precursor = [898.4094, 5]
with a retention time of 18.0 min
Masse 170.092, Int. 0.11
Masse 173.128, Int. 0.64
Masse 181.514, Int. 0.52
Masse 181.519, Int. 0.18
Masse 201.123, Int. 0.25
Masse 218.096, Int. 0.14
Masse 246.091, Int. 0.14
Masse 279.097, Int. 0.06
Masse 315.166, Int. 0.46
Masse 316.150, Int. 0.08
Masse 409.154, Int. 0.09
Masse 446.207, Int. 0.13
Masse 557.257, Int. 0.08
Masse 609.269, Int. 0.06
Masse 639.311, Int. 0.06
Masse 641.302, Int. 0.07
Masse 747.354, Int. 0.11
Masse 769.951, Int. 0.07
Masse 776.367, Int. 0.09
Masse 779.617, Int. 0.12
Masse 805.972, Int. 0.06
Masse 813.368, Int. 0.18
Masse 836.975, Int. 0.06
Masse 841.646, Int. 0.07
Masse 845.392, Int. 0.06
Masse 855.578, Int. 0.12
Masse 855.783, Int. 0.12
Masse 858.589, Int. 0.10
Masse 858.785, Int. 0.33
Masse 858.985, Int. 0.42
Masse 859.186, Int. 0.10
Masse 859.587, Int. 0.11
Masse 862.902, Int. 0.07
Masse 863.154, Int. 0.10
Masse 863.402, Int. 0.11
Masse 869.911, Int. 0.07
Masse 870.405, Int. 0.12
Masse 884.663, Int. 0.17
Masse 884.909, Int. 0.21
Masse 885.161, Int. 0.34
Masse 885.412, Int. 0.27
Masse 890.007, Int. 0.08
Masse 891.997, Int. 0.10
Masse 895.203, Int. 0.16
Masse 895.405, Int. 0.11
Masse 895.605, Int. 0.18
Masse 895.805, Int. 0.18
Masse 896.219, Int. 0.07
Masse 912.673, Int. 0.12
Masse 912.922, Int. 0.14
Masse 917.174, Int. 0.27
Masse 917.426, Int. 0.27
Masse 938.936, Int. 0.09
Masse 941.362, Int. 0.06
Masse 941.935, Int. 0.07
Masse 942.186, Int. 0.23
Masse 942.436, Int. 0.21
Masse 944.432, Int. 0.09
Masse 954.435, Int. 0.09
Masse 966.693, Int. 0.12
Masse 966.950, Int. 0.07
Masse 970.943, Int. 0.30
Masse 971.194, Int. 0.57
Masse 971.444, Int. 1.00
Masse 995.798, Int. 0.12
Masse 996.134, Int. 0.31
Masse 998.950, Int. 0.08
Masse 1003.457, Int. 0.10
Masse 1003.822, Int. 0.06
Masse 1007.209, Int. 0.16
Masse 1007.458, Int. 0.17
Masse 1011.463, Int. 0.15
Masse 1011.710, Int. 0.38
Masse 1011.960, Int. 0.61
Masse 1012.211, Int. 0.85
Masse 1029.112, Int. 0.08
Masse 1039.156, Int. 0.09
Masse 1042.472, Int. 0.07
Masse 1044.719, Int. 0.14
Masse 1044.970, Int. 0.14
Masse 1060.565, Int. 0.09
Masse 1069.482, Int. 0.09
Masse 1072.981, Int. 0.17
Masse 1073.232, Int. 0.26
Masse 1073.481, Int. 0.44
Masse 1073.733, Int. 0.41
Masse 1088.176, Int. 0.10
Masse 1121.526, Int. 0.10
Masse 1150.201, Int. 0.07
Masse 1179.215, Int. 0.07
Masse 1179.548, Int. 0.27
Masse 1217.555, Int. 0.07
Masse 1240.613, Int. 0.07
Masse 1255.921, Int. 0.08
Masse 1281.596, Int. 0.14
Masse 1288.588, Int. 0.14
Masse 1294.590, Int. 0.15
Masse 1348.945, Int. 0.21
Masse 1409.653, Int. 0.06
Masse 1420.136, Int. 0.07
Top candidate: TVNMYDTQSSTFQPRPEGPFEAEHITDQPAAHEHFDTTR, fairly confident
Elemental formula: C194H283N55O67S | Calculated monoisotopic mass: 4487.0149 Da | Measured neutral mass: 4487.011 Da
Assigned peaks:
- 173.128: a2
- 315.166: b3
- 996.134: y26^3+ isotope
- 1179.548: y31^3+ isotope
- 201.123: b2
- 813.368: y14^2+
- 1011.463: b18-18^2+
- 1281.596: y11
- 446.207: b4
- 995.798: y26^3+
- 870.405: y15^2+ isotope
- 409.154: internal-NMY
- 776.367: y6
- 557.257: y9^2+
- 1150.201: y30^3+
- 869.911: y15^2+
- 1179.215: y31^3+
- 641.302: y11^2+
- 1042.472: y8
- 609.269: b5
- 1409.653: y12
- 639.311: y5

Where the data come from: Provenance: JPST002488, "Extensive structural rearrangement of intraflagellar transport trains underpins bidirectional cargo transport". Species of origin: Chlamydomonas reinhardtii. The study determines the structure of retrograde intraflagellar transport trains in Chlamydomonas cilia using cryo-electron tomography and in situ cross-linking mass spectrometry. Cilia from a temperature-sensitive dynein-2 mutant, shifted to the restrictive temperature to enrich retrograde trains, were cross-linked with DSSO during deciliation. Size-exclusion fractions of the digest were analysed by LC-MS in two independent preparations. Sample conditions: strain: CC-4422 (dhc1b-3, mt+); genotype: dhc1b-3 temperature-sensitive dynein-2 heavy chain mutant; material: cilia; treatment: 34 °C for 10 hours, in situ DSSO cross-linking; medium: Tris-acetate-phosphate (TAP); extract: DSSO cross-linked peptides, size exclusion chromatography fraction; fraction: SEC B2. Protease: trypsin. Recorded on Orbitrap Eclipse.